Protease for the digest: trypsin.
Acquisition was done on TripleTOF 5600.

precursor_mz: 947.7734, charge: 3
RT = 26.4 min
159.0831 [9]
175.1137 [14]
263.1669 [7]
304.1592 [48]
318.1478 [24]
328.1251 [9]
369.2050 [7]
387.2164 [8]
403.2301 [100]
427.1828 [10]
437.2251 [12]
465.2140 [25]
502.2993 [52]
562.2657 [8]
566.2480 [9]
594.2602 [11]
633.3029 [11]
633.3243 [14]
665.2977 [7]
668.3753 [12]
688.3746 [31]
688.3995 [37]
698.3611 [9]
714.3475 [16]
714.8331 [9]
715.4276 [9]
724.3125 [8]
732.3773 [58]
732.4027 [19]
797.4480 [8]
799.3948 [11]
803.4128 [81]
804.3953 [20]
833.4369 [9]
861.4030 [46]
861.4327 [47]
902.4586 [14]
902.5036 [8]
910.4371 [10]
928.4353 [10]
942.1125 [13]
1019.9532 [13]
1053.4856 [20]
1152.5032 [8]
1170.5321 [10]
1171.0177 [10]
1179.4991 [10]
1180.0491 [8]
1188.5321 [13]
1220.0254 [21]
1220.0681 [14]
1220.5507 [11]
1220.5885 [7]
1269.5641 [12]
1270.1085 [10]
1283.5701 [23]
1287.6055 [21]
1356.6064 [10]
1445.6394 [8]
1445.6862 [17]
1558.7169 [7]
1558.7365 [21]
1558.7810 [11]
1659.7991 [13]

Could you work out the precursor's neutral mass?
In daltons, 2840.298, from (m/z − 1.00728) × 3.

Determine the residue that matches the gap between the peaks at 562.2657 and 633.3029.
Taking the difference yields 71.0372, in agreement with alanine (A), residue mass 71.0371.

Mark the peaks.
y1 (175.1137) | y2 (304.1592) | b3 (318.1478) | y3 (403.2301) | internal-PDDV (427.1828) | a4 (437.2251) | b4 (465.2140) | y4 (502.2993) | b5 (562.2657) | b6 (633.3029) | b7-64 (668.3753) | y5 (688.3746) | b7-18 (714.3475) | b7 (732.3773) | y6 (803.4128) | b8 (861.4030) | y7 (902.4586) | precursor-17^3 (942.1125) | y8 (1053.4856) | b11-18 (1170.5321) | y21-18^2 (1180.0491) | b11 (1188.5321) | b12-18 (1269.5641) | y10 (1283.5701) | b12 (1287.6055) | b13-18 (1356.6064) | b14 (1445.6394) | b15 (1558.7365) | b16 (1659.7991)

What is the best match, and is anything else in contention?
VAM(+15.99)FPAVEPDDVSALTEC(+47.98)VDWVVER
Estimated confidence: probable

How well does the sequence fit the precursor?
From the calculated m/z, 947.7701, an error of +3.5 ppm follows.